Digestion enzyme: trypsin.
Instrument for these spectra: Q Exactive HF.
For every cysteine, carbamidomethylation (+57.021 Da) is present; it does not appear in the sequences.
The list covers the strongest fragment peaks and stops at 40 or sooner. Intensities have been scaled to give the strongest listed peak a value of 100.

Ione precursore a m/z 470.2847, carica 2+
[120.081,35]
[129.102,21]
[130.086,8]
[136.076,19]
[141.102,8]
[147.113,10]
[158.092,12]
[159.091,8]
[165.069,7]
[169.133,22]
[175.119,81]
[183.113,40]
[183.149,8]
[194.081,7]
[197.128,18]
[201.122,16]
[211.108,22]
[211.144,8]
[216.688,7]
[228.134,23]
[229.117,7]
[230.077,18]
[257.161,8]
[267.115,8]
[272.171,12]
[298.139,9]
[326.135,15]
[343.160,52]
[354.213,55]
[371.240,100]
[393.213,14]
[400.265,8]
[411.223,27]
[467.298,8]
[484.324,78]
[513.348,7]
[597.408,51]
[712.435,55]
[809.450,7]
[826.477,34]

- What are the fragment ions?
  175.12,y1 +R
371.24,y3 +PV
484.32,y4 +I
597.41,y5 +I
712.44,y6 +D
826.48,y7 +N
228.13,b2 +LN
343.16,b3 +D
158.09,y1-NH3
257.16,y2-NH3
354.21,y3-NH3
467.30,y4-NH3
809.45,y7-NH3
211.11,b2-NH3
326.14,b3-NH3
169.13,internal PV-CO
183.15,internal IP-CO
197.13,internal PV
201.12,internal DI-CO
211.14,internal IP
229.12,internal DI
230.08,internal ND

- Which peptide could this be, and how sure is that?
  LNDIIPVR
Confidence: 99%

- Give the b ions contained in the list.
  b2 and b3.

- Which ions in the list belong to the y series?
  y1, y3, y4, y5, y6 and y7.